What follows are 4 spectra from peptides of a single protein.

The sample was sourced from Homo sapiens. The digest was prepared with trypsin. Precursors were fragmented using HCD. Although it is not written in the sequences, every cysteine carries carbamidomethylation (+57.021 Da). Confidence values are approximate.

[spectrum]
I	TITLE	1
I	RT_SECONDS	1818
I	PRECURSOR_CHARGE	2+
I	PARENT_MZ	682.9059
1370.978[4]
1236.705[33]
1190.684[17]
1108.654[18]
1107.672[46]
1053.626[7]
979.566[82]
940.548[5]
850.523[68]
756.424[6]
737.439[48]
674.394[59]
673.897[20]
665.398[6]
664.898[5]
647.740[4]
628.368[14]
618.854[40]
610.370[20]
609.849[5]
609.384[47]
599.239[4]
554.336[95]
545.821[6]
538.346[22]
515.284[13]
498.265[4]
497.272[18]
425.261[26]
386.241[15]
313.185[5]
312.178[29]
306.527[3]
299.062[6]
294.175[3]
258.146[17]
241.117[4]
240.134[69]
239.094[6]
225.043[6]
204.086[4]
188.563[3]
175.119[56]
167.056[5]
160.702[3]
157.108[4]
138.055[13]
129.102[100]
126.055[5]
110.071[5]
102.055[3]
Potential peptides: {"KEKELQALLHR": "99%"}
Identified fragments:
102.055: immonium E
110.071: immonium H
157.108: y1-18
175.119: y1
240.134: b2-18
241.117: b2-17
258.146: b2
312.178: y2
313.185: internal LQA
386.241: b3
425.261: y3
497.272: b4-18
515.284: b4
538.346: y4
545.821: y9-17(2+)
554.336: y9(2+)
609.384: y5
609.849: y10-18(2+)
618.854: y10(2+)
628.368: b5
673.897: prec-18(2+)
674.394: prec-17(2+)
737.439: y6
756.424: b6
850.523: y7
940.548: b8
979.566: y8
1053.626: b9
1107.672: y9
1190.684: b10
1236.705: y10

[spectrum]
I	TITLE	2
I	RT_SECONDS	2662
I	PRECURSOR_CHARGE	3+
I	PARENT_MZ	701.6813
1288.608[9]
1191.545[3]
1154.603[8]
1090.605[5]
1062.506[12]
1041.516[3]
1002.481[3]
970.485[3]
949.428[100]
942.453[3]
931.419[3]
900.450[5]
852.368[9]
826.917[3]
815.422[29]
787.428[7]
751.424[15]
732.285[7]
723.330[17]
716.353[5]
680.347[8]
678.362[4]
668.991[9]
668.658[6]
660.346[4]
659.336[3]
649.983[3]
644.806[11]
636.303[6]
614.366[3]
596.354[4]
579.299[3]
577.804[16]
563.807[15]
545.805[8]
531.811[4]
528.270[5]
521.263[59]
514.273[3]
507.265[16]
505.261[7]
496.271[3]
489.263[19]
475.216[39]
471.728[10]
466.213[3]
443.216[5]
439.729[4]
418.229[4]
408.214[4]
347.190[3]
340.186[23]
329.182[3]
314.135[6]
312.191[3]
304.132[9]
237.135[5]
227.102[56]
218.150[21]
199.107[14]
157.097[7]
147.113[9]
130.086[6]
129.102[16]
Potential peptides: {"VGM[Oxidation]FKVHPEIPESMSAEAK": "99%"}
Identified fragments:
129.102: a2
130.086: y1-17
147.113: y1
157.097: b2
199.107: internal PE-28
218.150: y2
227.102: internal PE
237.135: internal VH
304.132: b3
314.135: internal PES
329.182: y3-18
340.186: internal PEI
347.190: y3
408.214: b7(2+)
418.229: y4
466.213: y9-18(2+)
475.216: y9(2+)
505.261: y5
521.263: b9(2+)
577.804: b10(2+)
579.299: b5
614.366: b6-64
636.303: y6
644.806: y12(2+)
660.346: b6-18
668.658: y18(3+)
668.991: y18(3+) isotope
678.362: b6
680.347: prec-64(3+)
723.330: y7
751.424: b7-64
787.428: a7
815.422: b7
826.917: y15(2+)
852.368: y8
900.450: y16(2+)
931.419: y9-18
949.428: y9
970.485: y18-64(2+)
1002.481: y18(2+)
1041.516: b9
1062.506: y10
1090.605: b10-64
1154.603: b10
1191.545: y11
1288.608: y12

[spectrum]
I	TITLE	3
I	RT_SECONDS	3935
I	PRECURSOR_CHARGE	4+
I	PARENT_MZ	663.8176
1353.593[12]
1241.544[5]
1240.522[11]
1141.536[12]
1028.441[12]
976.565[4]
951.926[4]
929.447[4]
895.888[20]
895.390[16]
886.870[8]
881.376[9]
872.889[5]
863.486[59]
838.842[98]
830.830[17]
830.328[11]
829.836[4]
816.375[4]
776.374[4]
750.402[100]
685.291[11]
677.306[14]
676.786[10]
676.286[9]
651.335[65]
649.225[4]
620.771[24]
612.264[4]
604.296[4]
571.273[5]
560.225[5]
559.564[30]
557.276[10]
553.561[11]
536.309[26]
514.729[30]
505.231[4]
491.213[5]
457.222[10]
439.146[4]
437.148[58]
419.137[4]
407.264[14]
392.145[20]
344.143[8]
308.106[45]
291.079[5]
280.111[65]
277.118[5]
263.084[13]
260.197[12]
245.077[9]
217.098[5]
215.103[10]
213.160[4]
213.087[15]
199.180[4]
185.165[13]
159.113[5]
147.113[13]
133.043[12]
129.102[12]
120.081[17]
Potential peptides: {"CFEPDPDKRACANDLLVDEFLK": "99%"}
Identified fragments:
120.081: immonium F
129.102: y1-18
133.043: a1
147.113: y1
185.165: internal LV-28
213.087: internal PD
213.160: internal LV
215.103: internal VD
245.077: internal DE
260.197: y2
277.118: internal FE
280.111: a2
308.106: b2
344.143: internal VDE
392.145: internal DEF
407.264: y3
419.137: b3-18
437.148: b3
491.213: internal VDEF
505.231: internal DEFL
536.309: y4
559.564: b14(3+)
649.225: b5
651.335: y5
750.402: y6
829.836: b14-18(2+)
830.328: b14-17(2+)
830.830: b14-17(2+) isotope
838.842: b14(2+)
863.486: y7
886.870: b15-17(2+)
895.390: b15(2+)
895.888: b15(2+) isotope
951.926: b16(2+)
976.565: y8

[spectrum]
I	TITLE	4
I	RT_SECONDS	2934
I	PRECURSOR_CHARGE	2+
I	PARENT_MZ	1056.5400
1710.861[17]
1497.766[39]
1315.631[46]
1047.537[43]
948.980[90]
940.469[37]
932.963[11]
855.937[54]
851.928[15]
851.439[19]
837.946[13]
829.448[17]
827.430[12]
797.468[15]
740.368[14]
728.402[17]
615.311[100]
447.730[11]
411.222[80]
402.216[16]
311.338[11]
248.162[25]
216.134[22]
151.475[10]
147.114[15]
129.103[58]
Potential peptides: {"SKWGPLKDNEQTIGFYTK": "99%"}
Identified fragments:
129.103: y1-18
147.114: y1
216.134: b2
248.162: y2
402.216: b3
411.222: y3
615.311: y5
728.402: y6
797.468: b7
827.430: y14(2+)
829.448: y7
851.439: b15(2+)
855.937: y15(2+)
932.963: b16(2+)
940.469: y8-17
948.980: y16(2+)
1047.537: prec-18(2+)
1315.631: y11
1497.766: b13
1710.861: y15

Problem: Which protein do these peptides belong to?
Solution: Mitogen-activated protein kinase kinase kinase 5 (MAP3K5, Q99683).

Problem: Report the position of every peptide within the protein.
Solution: SKWGPLKDNEQTIGFYTK (768-785), VGMFKVHPEIPESMSAEAK (894-912), CFEPDPDKRACANDLLVDEFLK (918-939), KEKELQALLHR (1262-1272).

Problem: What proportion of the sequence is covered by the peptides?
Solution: 5% coverage, from 70 of 1374 residues.